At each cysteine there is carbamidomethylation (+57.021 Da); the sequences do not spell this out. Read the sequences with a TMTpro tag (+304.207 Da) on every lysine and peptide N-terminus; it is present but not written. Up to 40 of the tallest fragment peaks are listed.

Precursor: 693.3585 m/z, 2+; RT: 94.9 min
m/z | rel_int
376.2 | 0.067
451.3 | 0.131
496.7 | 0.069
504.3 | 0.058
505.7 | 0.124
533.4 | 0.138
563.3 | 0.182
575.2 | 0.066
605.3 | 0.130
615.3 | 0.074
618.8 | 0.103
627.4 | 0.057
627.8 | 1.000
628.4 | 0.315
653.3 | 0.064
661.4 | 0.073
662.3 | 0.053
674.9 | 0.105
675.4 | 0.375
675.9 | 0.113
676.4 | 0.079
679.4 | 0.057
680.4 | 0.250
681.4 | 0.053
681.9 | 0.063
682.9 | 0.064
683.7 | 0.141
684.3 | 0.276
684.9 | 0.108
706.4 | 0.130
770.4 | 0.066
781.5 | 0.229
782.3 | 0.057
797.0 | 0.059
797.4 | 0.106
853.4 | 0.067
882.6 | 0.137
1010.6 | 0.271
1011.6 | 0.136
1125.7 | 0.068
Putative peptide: DIFTTQDEL
P(correct): 99%
Chemical formula: C55[13C]7H97N11[15N]2O22
Precursor error: -1.6 ppm
Bonds covered: 6 of 8
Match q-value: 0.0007
Cleavage: one end was not made by the enzyme
Order not shown by the fragments: D1-I2, E8-L9
Fragment annotation: 376.2 y(3) | 504.3 y(4) | 533.4 b(2) | 605.3 y(5) | 680.4 b(3) | 681.4 b(3) isotope | 684.3 precursor-H2O++ | 706.4 y(6) | 781.5 b(4) | 853.4 y(7) | 882.6 b(5) | 1010.6 b(6) | 1011.6 b(6) isotope | 1125.7 b(7)

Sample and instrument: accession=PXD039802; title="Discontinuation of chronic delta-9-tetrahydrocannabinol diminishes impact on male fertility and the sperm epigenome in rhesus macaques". Species sampled: Macaca mulatta. Sample conditions: run type: fraction series; material: seminal fluid; mixed conditions: pre-THC, moderate THC, heavy THC and post-discontinuation samples plus pooled reference. Cleavage enzyme: trypsin. MS used: Orbitrap Fusion. The fragment scans are low resolution (about ±0.5 m/z).